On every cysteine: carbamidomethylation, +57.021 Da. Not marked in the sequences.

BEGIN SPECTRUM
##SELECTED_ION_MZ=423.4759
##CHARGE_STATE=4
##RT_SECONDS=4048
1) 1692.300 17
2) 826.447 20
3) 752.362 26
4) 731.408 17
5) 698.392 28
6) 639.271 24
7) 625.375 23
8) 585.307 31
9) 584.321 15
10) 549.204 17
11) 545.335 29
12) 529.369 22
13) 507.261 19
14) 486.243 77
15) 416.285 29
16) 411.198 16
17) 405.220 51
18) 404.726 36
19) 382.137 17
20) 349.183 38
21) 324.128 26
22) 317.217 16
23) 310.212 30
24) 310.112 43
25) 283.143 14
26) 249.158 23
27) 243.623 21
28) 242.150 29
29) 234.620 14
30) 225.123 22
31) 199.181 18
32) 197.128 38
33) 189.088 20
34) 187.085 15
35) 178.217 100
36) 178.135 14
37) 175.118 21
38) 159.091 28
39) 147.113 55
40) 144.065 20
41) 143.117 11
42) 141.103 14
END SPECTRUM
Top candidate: DTLHGDIIQLVHSSR, 99%
Precursor mass error: -3.2 ppm
Matched intensity: 42%
Bond coverage: 9 of 14
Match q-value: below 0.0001
From protein: Unconventional myosin-VIIa (MYO7A, Q13402)
Protein's organism: Homo sapiens
Neutral mass: 1689.874 Da
Fragment matches: 175.118 (y1), 349.183 (y3), 486.243 (y4), 243.623 (y4(2+)), 585.307 (y5), 698.392 (y6), 826.447 (y7), 584.321 (y10(2+)), 639.271 (b6), 752.362 (b7), 234.620 (y4-H2O(2+)), 404.726 (y7-H2O(2+)), 405.220 (y7-NH3(2+)), 189.088 (a2), 310.112 (int. HGD), 411.198 (int. VHSS)

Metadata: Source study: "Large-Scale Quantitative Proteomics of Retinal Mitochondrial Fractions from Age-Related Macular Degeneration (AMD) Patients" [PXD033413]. The biological source of the sample is Homo sapiens. Sample details: material: retinal pigment epithelium, organelle-enriched fraction; clinical group: early AMD (Minnesota Grading System stage 2). Enzyme: trypsin. Measurements were performed with Orbitrap Fusion Lumos as the instrument.